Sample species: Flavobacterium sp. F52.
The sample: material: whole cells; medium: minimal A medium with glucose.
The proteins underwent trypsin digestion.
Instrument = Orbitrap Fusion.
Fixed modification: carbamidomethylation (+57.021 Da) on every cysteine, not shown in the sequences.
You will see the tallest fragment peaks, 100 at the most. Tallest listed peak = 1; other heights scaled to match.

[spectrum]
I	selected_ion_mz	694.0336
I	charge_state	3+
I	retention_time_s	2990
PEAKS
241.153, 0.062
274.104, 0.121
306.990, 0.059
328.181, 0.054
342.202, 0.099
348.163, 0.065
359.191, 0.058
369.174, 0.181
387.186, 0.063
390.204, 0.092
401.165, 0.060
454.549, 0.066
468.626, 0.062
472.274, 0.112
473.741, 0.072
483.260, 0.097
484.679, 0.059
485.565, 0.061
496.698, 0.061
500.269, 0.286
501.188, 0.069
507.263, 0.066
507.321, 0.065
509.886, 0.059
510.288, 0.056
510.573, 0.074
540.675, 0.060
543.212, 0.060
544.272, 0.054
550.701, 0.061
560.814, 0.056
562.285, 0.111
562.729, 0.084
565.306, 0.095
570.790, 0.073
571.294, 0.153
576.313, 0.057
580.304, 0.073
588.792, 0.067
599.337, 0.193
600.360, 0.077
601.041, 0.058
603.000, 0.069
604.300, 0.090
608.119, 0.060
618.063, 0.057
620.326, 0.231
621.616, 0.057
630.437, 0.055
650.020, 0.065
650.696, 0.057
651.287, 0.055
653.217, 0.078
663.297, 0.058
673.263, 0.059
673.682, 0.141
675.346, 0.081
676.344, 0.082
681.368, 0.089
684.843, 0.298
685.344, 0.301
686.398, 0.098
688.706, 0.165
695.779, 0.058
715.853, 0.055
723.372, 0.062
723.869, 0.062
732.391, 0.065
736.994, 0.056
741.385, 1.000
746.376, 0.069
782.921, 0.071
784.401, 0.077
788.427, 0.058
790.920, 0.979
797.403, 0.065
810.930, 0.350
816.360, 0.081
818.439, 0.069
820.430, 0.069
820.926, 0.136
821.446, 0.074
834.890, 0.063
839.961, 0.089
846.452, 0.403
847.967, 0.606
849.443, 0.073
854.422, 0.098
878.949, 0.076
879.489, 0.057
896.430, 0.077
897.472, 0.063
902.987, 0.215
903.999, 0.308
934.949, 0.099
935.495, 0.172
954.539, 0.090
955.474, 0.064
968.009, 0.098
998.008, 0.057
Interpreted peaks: 274.104 [b(3)] | 342.202 [VLE internal] | 359.191 [a(4)] | 369.174 [b(4)-18] | 387.186 [b(4)] | 472.274 [a(5)] | 500.269 [b(5)] | 570.790 [y(10)(2+)] | 599.337 [b(6)] | 620.326 [y(11)(2+)] | 675.346 [y(6)] | 684.843 [y(12)(2+)] | 685.344 [y(12)(2+) 13C] | 723.372 [b(14)-17(2+)] | 723.869 [b(14)-17(2+) 13C] | 732.391 [y(13)-18(2+)] | 741.385 [y(13)(2+)] | 788.427 [y(7)] | 790.920 [y(14)(2+)] | 903.999 [y(16)(2+)] | 954.539 [y(17)(2+)]
First choice: DGTILVLEVQSHIGENTVR (prob. 0.45) / DGTLLVLEVQSHIGENTVR (prob. 0.45)
Neutral mass: 2079.079 Da